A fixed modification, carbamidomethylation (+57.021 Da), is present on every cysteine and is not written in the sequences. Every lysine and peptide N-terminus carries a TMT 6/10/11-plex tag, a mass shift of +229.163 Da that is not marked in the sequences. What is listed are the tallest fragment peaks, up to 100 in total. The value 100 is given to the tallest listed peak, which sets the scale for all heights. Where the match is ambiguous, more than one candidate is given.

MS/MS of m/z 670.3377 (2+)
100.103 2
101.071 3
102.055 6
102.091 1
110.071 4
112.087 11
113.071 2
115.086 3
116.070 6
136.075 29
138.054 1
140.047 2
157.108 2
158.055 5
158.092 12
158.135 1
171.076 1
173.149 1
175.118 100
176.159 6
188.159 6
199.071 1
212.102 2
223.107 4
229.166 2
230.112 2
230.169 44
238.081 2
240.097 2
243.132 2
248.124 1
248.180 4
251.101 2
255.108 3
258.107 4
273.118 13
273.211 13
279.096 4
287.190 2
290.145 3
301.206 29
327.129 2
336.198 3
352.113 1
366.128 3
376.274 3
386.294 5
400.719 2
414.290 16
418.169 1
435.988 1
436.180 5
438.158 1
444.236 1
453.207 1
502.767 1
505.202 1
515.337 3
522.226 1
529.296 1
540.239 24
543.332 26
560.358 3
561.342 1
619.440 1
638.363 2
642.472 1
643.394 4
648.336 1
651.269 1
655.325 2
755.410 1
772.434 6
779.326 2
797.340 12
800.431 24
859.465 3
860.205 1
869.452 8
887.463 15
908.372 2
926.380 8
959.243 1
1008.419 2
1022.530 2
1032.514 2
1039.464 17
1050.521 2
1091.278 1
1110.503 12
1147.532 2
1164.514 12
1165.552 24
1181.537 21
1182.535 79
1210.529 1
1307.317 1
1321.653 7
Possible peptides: {"ALEQESYDR": "secure"}
Modifications: only the fixed ones; Chemical formula: C54[13C]4H91N14[15N]O21; Error: -0.7 ppm; Share of listed intensity explained: 68%; Bond coverage: 7 of 8; Protein's organism: Nematostella vectensis; Measured neutral mass: 1338.661 Da
Assignments:
- y1, 175.12
- intact tag, 230.17
- b1, 301.21
- immonium Y, 136.08
- b3, 543.33
- b8, 1165.55
- y4, 540.24
- b5, 800.43
- y8, 1039.46
- b2, 414.29
- b6, 887.46
- y2-NH3, 273.12
- a1, 273.21
- y1-NH3, 158.09
- y6, 797.34
- immonium R-NH3, 112.09
- b6-H2O, 869.45
- y7, 926.38
- immonium E, 102.06
- a5, 772.43
- a2, 386.29
- y3-NH3, 436.18
- int(YD), 279.10
- int(SY-CO), 223.11
- int(EQ), 258.11
- immonium Q, 101.07
- int(SYD), 366.13
- a3, 515.34
- y2, 290.15
- a6, 859.47
- int(EQ-H2O), 240.10
- y6-H2O, 779.33
- int(SY), 251.10
- int(EQ-CO), 230.11
- b7, 1050.52
- b7-H2O, 1032.51
- y7-H2O, 908.37
- y1-H2O, 157.11
- b8-H2O, 1147.53
- a7, 1022.53
- int(LE), 243.13
- y3, 453.21
- y4-H2O, 522.23
- y5-H2O, 651.27

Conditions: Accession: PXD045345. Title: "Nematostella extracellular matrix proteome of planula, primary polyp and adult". Sample from Nematostella vectensis. Sample details: material: decellularized mesoglea (extracellular matrix). Proteolysis: trypsin. MS/MS acquired on Q Exactive.